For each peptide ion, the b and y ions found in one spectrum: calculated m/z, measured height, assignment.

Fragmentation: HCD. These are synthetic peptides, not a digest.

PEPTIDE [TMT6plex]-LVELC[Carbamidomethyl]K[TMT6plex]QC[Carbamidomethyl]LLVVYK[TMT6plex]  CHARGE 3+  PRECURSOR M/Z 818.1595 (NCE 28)
343.254=260 [b1]
376.276=290 [y1]
442.323=150 [b2]
539.339=460 [y2]
571.365=170 [b3]
601.373=110 [b6++]
638.407=549 [y3]
665.402=250 [b7++]
684.449=60 [b4]
737.476=420 [y4]
745.417=350 [b8++]
801.959=779 [b9++]
804.999=90 [y9++]
844.480=70 [b5]
850.560=280 [y5]
858.501=999 [b10++]
885.015=140 [y10++]
908.035=729 [b11++]
941.557=150 [y11++]
957.570=410 [b12++]
963.644=70 [y6]
1006.078=160 [y12++]
1039.101=70 [b13++]
1055.612=220 [y13++]
1123.675=50 [y7]

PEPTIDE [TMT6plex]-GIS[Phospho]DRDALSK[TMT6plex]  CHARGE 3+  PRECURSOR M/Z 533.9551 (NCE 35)
287.192=60 [b1]
376.276=420 [y1]
400.276=90 [b2]
459.782=999 [y6++]
463.308=799 [y2]
477.218=50 [b6++]
517.296=579 [y7++]
576.392=300 [y3]
647.429=340 [y4]
762.456=230 [y5]

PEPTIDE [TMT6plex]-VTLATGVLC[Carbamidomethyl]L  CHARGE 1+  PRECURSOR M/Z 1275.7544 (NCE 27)
292.133=40 [y2]
329.239=160 [b1]
405.217=30 [y3]
430.286=140 [b2]
543.370=310 [b3]
614.407=529 [b4]
662.354=40 [y6]
715.455=440 [b5]
733.391=30 [y7]
772.477=330 [b6]
846.475=20 [y8]
871.545=999 [b7]
947.523=40 [y9]
984.629=739 [b8]
1144.660=330 [b9]

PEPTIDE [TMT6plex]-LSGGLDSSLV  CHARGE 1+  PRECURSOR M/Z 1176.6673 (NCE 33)
343.254=340 [b1]
430.286=220 [b2]
487.308=110 [b3]
544.329=230 [b4]
657.413=210 [b5]
772.440=999 [b6]
859.472=250 [b7]
946.504=400 [b8]
1059.588=270 [b9]

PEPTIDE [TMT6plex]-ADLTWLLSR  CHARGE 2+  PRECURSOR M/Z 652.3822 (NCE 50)
175.119=549 [y1]
262.151=140 [y2]
301.207=180 [b1]
375.235=70 [y3]
416.234=999 [b2]
488.319=50 [y4]
529.318=370 [b3]
630.366=470 [b4]
674.398=30 [y5]
775.446=20 [y6]
816.445=60 [b5]
888.530=40 [y7]

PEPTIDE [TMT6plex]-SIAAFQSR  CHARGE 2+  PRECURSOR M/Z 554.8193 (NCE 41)
175.119=549 [y1]
262.151=90 [y2]
317.202=360 [b1]
390.210=50 [y3]
430.286=270 [b2]
501.323=639 [b3]
537.278=60 [y4]
572.361=999 [b4]
608.315=100 [y5]
679.352=190 [y6]
719.429=280 [b5]
792.436=120 [y7]
847.488=60 [b6]

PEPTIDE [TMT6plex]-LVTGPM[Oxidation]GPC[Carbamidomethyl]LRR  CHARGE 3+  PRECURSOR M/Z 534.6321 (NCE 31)
175.119=881 [y1]
343.254=353 [b1]
351.197=118 [y5++]
379.708=235 [y6++]
442.323=176 [b2]
543.370=176 [b3]
580.787=118 [y10++]
600.392=999 [b4]
630.321=235 [y11++]
701.388=118 [y5]
714.389=411 [b11++]
758.409=118 [y6]
844.480=59 [b6]
901.501=118 [b7]

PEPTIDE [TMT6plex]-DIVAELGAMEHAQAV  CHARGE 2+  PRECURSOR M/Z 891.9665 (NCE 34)
118.086=50 [y1]
189.123=20 [y2]
317.182=40 [y3]
345.197=739 [b1]
458.281=509 [b2]
525.278=220 [y5]
557.350=589 [b3]
628.387=470 [b4]
654.321=40 [y6]
698.361=929 [b11++]
719.872=120 [y14++]
733.879=629 [b12++]
757.429=999 [b5]
797.908=450 [b13++]
833.427=170 [b14++]
870.513=509 [b6]
927.535=579 [b7]
998.572=819 [b8]
1129.612=340 [b9]
1258.655=719 [b10]

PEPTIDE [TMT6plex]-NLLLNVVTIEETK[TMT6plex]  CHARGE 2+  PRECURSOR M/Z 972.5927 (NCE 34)
344.213=460 [b1]
376.276=300 [y1]
457.297=769 [b2]
477.323=370 [y2]
570.381=999 [b3]
606.366=280 [y3]
683.465=559 [b4]
735.409=360 [y4]
797.508=539 [b5]
848.493=200 [y5]
896.577=490 [b6]
949.540=490 [y6]
995.645=360 [b7]
1048.609=460 [y7]
1096.693=140 [b8]
1147.677=170 [y8]
1209.777=30 [b9]
1261.720=350 [y9]
1338.819=60 [b10]
1374.804=270 [y10]
1467.862=50 [b11]
1487.888=110 [y11]
1568.910=20 [b12]
1600.972=40 [y12]

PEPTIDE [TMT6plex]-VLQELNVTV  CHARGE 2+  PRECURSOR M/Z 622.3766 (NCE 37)
118.086=40 [y1]
219.134=350 [y2]
329.239=180 [b1]
442.323=280 [b2]
570.381=370 [b3]
699.424=999 [b4]
812.508=400 [b5]
926.551=729 [b6]
1025.619=50 [b7]

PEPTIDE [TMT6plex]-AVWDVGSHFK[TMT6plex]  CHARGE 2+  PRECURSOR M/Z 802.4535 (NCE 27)
301.207=360 [b1]
376.276=460 [y1]
400.276=609 [b2]
523.344=390 [y2]
586.355=240 [b3]
602.819=120 [y8++]
652.353=150 [y9++]
660.403=190 [y3]
701.382=999 [b4]
747.435=130 [y4]
800.450=420 [b5]
804.457=500 [y5]
857.472=150 [b6]
903.525=789 [y6]
944.504=180 [b7]
1018.552=260 [y7]
1081.563=160 [b8]
1204.631=420 [y8]
1228.631=150 [b9]
1303.700=190 [y9]

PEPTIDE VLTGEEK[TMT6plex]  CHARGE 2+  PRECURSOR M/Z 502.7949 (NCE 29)
213.160=460 [b2]
314.207=80 [b3]
346.195=50 [y4++]
376.276=380 [y1]
396.719=410 [y5++]
453.261=100 [y6++]
505.318=529 [y2]
634.361=200 [y3]
691.382=669 [y4]
792.430=999 [y5]